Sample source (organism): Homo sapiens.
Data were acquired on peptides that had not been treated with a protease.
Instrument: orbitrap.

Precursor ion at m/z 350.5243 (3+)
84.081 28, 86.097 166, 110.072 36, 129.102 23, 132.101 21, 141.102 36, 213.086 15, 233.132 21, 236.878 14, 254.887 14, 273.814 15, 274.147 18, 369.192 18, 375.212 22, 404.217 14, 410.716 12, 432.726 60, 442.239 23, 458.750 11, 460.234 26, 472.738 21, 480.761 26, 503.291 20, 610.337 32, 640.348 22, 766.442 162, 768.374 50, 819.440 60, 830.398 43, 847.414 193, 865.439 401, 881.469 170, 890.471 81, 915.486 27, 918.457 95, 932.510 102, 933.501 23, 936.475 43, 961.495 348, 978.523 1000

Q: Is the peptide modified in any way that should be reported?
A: No, none.

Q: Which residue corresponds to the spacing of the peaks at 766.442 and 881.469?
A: The gap amounts to 115.027; the matching residue is aspartate (D) at residue mass 115.027.

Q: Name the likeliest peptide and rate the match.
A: APDRHRGQI 99%

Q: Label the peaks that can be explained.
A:
m/z 86.097: immonium L/I
m/z 110.072: immonium H
m/z 132.101: y1
m/z 141.102: a2
m/z 213.086: internal-PD
m/z 375.212: y6-NH3^2+
m/z 432.726: y7-NH3^2+
m/z 480.761: y8-H2O^2+
m/z 610.337: y5
m/z 766.442: y6
m/z 881.469: y7
m/z 890.471: a8
m/z 918.457: b8
m/z 961.495: y8-NH3
m/z 978.523: y8

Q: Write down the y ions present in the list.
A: y1, y5, y6, y7 and y8.